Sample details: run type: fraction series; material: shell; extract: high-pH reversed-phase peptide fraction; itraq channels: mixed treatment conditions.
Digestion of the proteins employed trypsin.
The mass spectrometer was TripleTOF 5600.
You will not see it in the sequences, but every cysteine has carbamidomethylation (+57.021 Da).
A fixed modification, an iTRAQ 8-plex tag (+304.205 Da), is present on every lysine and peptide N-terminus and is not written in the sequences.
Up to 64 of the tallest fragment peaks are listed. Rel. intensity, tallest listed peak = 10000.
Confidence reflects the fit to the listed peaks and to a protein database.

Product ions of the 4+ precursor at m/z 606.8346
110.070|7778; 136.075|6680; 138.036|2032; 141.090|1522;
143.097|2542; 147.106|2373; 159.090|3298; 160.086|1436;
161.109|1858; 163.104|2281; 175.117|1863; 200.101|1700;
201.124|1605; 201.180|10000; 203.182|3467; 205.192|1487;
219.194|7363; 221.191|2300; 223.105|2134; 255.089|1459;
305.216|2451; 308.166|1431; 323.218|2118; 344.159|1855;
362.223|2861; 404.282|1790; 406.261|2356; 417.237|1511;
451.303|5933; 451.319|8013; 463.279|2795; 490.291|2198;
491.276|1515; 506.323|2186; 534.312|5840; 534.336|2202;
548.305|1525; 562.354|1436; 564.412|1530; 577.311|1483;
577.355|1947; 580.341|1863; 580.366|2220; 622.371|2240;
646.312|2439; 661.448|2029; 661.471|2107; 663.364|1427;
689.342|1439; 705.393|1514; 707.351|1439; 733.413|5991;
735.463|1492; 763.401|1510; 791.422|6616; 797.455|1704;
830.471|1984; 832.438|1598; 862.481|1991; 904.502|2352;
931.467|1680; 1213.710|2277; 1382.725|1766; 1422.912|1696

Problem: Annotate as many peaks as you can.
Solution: y1 +K at 451.319, y2 +E at 580.366, y4 +SY at 830.471, b1 +T at 406.261, b2 +G at 463.279, b3 +A at 534.312, b5 +AQ at 733.413, b11²⁺ at 663.364, b12 +G at 1382.725, y2-H2O at 562.354, a3 at 506.323, imm H at 110.070, imm Y at 136.075, whole tag at 305.216

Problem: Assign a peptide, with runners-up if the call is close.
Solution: TGAAQVEGGIHGLVSYEK
Confidence in the match: confident

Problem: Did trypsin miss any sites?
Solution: None present.

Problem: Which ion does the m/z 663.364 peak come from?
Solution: The peak at m/z 663.364 is assigned to b11²⁺, which represents the first 11 residues (TGAAQVEGGIH), charge 2+.

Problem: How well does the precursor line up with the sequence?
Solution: m/z calculated: 606.8390. Resulting error: -7.3 ppm.